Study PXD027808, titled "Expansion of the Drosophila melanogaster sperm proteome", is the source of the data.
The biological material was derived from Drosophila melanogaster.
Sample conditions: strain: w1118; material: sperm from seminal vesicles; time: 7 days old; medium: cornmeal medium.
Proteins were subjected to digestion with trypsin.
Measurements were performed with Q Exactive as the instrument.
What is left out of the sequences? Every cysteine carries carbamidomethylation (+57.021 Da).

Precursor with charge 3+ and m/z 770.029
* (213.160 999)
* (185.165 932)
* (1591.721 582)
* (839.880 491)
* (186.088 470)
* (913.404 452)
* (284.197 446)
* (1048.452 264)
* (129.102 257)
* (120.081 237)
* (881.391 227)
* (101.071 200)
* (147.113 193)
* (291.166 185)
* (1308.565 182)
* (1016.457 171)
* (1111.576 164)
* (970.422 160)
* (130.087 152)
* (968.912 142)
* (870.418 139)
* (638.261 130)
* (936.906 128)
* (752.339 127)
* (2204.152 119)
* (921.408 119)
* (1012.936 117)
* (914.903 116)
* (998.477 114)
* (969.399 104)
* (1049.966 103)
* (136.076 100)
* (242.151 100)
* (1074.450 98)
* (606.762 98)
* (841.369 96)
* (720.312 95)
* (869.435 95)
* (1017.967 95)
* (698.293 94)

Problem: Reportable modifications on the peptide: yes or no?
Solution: Yes, modified as follows: oxidation on M6 and oxidation on M16.

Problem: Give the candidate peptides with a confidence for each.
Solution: {"VLAAQM[Oxidation]SPVSPHFLCM[Oxidation]SESGK": "99%"}

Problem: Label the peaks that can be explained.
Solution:
mz,ion
101.071,Imm-Q
120.081,Imm-F
129.102,y1-H2O
130.087,y1-NH3
147.113,y1
185.165,a2
213.160,b2
284.197,b3
291.166,y3
698.293,y12^2+
839.880,y15^2+
913.404,y16^2+
968.912,y17-NH3^2+
1012.936,y18^2+
1016.457,y19-CH4SO^2+
1048.452,y19^2+
1074.450,y9
1308.565,y11
1591.721,y14

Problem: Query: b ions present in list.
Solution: b2 and b3.

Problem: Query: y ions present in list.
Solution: y1, y3, y9, y11, y12, y14, y15, y16, y18 and y19.